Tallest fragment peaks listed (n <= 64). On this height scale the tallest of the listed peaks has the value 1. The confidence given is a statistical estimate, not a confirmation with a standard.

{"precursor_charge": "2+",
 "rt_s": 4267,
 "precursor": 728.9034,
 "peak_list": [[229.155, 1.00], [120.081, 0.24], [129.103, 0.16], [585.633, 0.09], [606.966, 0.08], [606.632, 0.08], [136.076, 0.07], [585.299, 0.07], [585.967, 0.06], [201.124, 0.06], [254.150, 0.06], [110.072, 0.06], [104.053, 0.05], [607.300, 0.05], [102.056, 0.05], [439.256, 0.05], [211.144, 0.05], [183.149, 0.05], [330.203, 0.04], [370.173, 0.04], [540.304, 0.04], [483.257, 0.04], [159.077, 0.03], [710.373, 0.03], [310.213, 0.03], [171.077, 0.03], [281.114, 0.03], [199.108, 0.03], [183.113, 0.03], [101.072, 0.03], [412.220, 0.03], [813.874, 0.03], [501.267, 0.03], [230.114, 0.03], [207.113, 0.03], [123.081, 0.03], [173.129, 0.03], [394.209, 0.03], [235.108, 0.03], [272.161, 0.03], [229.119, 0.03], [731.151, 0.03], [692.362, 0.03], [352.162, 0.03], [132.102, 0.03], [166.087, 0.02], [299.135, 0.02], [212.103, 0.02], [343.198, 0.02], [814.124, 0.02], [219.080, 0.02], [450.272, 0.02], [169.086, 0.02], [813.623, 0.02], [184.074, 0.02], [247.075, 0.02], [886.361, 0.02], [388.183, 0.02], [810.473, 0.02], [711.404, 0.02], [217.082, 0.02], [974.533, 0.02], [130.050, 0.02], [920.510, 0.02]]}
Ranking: {"LSAASAPLVETSTPL": "high, 99%"}
Calculated mass: 1455.7821 Da
Precursor error: +7.0 ppm
Share of listed intensity explained: 50%
Backbone bonds with an ion: 9 of 14
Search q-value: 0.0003
Measured neutral mass: 1455.792 Da
Order taken from the database: L1-S2, S5-A6, P7-L8, E10-S12
Fragment annotation:
ion	m/z
y1	132.102
y2	229.155
y3	330.203
b2	201.124
b3	272.161
b4	343.198
b6	501.267
b8	711.404
b9	810.473
y2-H2O	211.144
b2-H2O	183.113
b3-H2O	254.150
b5-H2O	412.220
b6-H2O	483.257
a2	173.129
internal-SA	159.077
internal-TP	199.108
internal-SAA-H2O	212.103
internal-VE	229.119
internal-SAA	230.114
internal-PLV	310.213
internal-PLVE	439.256
internal-PLVET	540.304
imm(E)	102.056

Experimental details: organism=Mus musculus. Peptides analyzed as is, no protease digest. Ion dissociation was performed by HCD.